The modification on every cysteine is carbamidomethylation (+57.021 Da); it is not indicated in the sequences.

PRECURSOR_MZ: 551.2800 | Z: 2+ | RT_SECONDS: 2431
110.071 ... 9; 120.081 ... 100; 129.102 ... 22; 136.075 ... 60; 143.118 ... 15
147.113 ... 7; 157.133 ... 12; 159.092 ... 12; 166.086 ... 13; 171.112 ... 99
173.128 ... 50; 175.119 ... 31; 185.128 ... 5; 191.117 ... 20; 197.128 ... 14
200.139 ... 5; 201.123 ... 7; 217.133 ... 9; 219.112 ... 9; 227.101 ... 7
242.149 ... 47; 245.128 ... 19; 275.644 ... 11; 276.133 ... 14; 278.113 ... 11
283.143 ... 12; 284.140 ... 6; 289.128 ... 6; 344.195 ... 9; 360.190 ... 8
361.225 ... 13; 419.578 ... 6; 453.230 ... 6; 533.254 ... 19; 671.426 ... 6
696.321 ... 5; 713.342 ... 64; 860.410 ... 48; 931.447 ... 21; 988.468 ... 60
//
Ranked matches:
  LGAFYPFMR - high, 99%
Precursor mass error: -2.1 ppm | Share of listed intensity explained: 74% | Bonds covered: 7 of 8 | Organism: Homo sapiens | Precursor neutral mass: 1100.545 Da | Residues whose order the peaks leave open: F7-M8
Ions assigned: 120.081 imm. F | 171.112 b2 | 713.342 y5 | 136.075 imm. Y | 988.468 y8 | 860.410 y6 | 242.149 b3 | 175.119 y1 | 931.447 y7 | 191.117 internal AF-CO | 245.128 internal PF | 533.254 y4-NH3 | 143.118 a2 | 276.133 internal GAF | 275.644 y4++ | 219.112 internal AF | 217.133 internal PF-CO | 453.230 y3 | 289.128 y2-NH3 | 696.321 y5-NH3

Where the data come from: The biological source of the sample is Homo sapiens. Sample details: material: urine; clinical group: healthy; extract: protein fraction (ultrafiltration retentate, digested); fraction: fraction 6; method: LC-MS/MS, Q Exactive. Acquired with HCD fragmentation.